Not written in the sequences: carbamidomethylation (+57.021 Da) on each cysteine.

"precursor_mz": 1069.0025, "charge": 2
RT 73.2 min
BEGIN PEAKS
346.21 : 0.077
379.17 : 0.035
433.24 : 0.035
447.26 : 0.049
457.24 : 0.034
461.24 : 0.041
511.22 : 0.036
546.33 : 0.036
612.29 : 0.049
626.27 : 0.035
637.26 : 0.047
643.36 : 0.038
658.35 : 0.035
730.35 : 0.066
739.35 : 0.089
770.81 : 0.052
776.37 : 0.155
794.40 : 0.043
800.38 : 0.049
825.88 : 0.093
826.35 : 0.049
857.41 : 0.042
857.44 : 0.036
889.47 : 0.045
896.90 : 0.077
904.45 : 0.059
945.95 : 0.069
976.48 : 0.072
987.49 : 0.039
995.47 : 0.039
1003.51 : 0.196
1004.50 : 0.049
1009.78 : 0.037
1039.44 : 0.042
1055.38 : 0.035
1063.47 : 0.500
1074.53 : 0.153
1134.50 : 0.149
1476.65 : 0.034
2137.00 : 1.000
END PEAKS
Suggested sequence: FVVDLSDQVAPTDIEEGM(ox)R
Match probability: 99%
Modifications: oxidation on M18; Mass error: -6.6 ppm; Explained intensity: 69%; Source protein: 26S proteasome regulatory subunit 7 (PSMC2, Q5E9F9); Residues: 121-139; Species: Bos taurus; Observed mass: 2135.990 Da; Order not shown by the fragments: L5-S6, P11-I14, G17-R19
Peak annotations: b_3 (346.21), y_3 (379.17), a_4 (433.24), b_4 (461.24), y_5 (637.26), b_6-H2O (643.36), b_7 (776.37), b_8 (904.45), y_17^2 (945.95), y_18^2 (995.47), b_9 (1003.51), y_9 (1063.47), b_10 (1074.53), y_10 (1134.50), y_13 (1476.65), prec (2137.00)

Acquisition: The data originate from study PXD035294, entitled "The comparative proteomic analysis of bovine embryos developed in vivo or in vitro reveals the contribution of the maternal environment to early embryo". Organism of origin: Bos taurus. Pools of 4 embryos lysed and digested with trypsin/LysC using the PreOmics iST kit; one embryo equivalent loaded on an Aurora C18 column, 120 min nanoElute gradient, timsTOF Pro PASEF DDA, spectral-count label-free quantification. Proteins were digested with trypsin. The data come from timsTOF.